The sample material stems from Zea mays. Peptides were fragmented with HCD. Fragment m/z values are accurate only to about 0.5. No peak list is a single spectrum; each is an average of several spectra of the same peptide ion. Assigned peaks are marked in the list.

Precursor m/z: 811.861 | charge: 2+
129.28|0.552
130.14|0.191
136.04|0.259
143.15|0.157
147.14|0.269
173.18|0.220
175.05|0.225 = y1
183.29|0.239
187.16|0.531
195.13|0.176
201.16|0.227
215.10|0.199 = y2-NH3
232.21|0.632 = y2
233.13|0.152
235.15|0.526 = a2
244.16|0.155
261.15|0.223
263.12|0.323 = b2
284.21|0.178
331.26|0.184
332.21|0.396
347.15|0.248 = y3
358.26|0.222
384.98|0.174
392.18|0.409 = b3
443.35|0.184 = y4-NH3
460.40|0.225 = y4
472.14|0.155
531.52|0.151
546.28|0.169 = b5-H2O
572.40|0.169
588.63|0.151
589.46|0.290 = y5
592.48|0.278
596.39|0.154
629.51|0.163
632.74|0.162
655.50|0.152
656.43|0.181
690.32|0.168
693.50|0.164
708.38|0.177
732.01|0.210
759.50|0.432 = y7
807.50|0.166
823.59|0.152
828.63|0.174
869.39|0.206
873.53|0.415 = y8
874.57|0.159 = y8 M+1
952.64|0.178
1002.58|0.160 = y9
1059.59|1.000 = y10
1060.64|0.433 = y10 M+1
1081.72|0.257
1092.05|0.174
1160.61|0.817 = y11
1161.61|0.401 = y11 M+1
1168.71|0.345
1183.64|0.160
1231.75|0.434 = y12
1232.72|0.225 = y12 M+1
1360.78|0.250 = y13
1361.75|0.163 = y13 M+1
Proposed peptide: MMEATGENGLEIDGR
Assignment confidence: 0.99
Mods: none
Formula: C64H107N19O26S2
Explained intensity: 49%
Order taken from the database: G9-L10